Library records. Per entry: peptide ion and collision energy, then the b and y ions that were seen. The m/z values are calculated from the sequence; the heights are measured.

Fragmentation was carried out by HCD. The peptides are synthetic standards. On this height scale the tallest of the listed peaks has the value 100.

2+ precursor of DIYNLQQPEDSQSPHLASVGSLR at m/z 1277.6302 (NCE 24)
432.257 43 y4
506.225 29 b4
618.357 29 y6
619.309 43 b5
689.394 29 y7
747.367 29 b6
802.478 14 y8
875.426 57 b7
904.450 14 y17^2
1036.590 57 y10
1082.043 29 y20^2
1123.622 29 y11
1220.117 14 y22^2
1338.712 43 y13
1679.835 100 y16
1807.893 14 y17
1936.904 14 b17

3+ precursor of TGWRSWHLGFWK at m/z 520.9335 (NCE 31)
147.113 94 y1
159.076 23 b2
333.192 64 y2
394.216 26 y6^2
456.217 100 b7^2
480.261 38 y3
487.256 11 y7^2
501.257 5 b4
512.759 36 b8^2
530.772 3 y8^2
537.282 73 y4
541.270 59 b9^2
588.289 8 b5
608.822 6 y9^2
614.804 47 b10^2
650.366 64 y5
701.862 17 y10^2
707.844 32 b11^2
730.373 27 y11^2
774.368 23 b6
787.425 11 y6
911.427 18 b7
1024.511 2 b8
1228.601 5 b10

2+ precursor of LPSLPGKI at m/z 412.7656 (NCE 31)
132.102 11 y1
211.144 23 b2
260.197 12 y2
298.176 12 b3
317.218 6 y3
356.224 50 y7^2
414.271 100 y4
527.355 17 y5
614.387 26 y6
711.440 16 y7

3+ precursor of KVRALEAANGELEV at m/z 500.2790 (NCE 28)
118.086 36 y1
247.129 8 y2
360.213 2 y3
420.259 4 b8^2
477.280 7 b9^2
505.791 19 b10^2
570.312 100 b11^2
626.854 57 b12^2
691.375 40 b13^2
697.436 4 b6
768.473 3 b7
839.510 5 b8
953.553 2 b9
1139.617 5 b11

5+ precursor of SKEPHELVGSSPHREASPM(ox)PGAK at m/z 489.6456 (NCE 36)
147.113 31 y1
173.092 3 b3^2
186.616 7 y4^2
216.134 25 b2
218.150 16 y2
275.171 33 y3
290.148 7 b5^2
308.660 9 y6^2
345.177 23 b3
354.669 21 b6^2
372.224 100 y4
411.211 15 b7^2
431.884 4 y12^3
460.745 2 b8^2
489.256 10 b9^2
519.260 6 y5
532.772 5 b10^2
557.613 3 b15^3
579.289 11 b5
581.292 14 b16^3
598.796 4 y11^2
610.303 12 b17^3
616.312 12 y6
647.322 11 y12^2
690.838 3 y13^2
693.344 4 b13^2
703.344 3 y7
708.331 8 b6
734.354 11 y14^2
762.865 8 y15^2
812.399 4 y16^2
821.415 3 b7
871.434 3 b16^2

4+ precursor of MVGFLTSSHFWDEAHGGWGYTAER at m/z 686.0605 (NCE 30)
175.119 12 y1
231.116 31 b2
288.138 12 b3
304.162 8 y2
476.246 4 y4
567.260 27 y10^2
602.778 11 y11^2
639.310 2 y5
640.280 2 y16^3
667.300 14 y12^2
696.331 18 y6
698.301 8 y18^3
724.813 6 y13^2
731.984 29 y19^3
769.679 31 y20^3
817.853 16 y14^2
818.701 13 y21^3
837.709 100 y22^3
870.731 14 y23^3
882.410 10 y7
891.387 29 y15^2
939.432 20 y8
959.916 18 y16^2
996.453 58 y9
1003.432 16 y17^2
1046.948 24 y18^2
1097.472 33 y19^2
1133.512 8 y10
1154.014 8 y20^2
1333.592 2 y12

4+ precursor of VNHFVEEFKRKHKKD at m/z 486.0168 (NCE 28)
134.045 8 y1
214.119 8 b2
262.140 15 y2
362.889 31 y8^3
481.940 15 y11^3
498.246 8 b4
530.963 23 y12^3
543.830 23 y8^2
576.650 100 y13^3
597.314 23 b5
603.341 15 b14^3
608.352 23 y9^2
614.664 62 y14^3
672.873 46 y10^2
722.407 8 y11^2
795.941 15 y12^2

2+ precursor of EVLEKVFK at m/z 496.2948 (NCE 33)
147.113 35 y1
229.118 34 b2
294.181 48 y2
325.697 2 y5^2
342.202 4 b3
382.239 34 y6^2
393.250 27 y3
423.242 3 b7^2
431.773 12 y7^2
521.345 40 y4
650.387 65 y5
698.408 5 b6
763.471 100 y6
845.477 4 b7
862.540 3 y7

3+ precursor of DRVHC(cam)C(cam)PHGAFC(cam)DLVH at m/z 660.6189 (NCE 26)
156.077 100 y1
255.145 11 y2
272.135 1 b2
368.229 5 y3
414.666 7 b6^2
508.263 4 b4
528.240 2 y9^2
531.721 11 b8^2
560.232 7 b9^2
576.766 4 y10^2
595.751 8 b10^2
643.287 1 y5
656.782 2 y11^2
668.293 3 b5
669.285 6 b11^2
736.797 2 y12^2
749.300 7 b12^2
806.814 63 b13^2
828.324 6 b6
854.861 3 y14^2
861.392 2 y7
863.356 54 b14^2
912.890 46 b15^2
918.414 9 y8
1062.436 2 b8

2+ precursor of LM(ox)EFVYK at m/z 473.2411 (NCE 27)
147.113 35 y1
261.127 22 b2
310.176 34 y2
390.169 10 b3
409.245 10 y3
416.699 13 y6^2
537.238 7 b4
556.313 17 y4
636.306 6 b5
685.356 100 y5
832.391 76 y6

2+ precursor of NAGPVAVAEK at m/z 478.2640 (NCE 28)
147.113 4 y1
186.087 65 b2
243.109 15 b3
276.155 3 y2
347.193 11 y3
357.213 37 y7^2
385.724 11 y8^2
421.243 3 y9^2
446.261 9 y4
517.298 19 y5
616.366 8 y6
713.419 56 y7
770.441 100 y8
841.478 7 y9

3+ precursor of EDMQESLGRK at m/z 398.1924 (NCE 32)
147.113 13 y1
180.621 3 y3^2
237.163 13 y4^2
245.077 6 b2
280.679 36 y5^2
303.214 4 y2
345.201 6 y6^2
360.235 100 y3
409.230 15 y7^2
473.319 36 y4
474.750 13 y8^2
532.264 6 y9^2
560.352 63 y5
689.394 40 y6
817.453 12 y7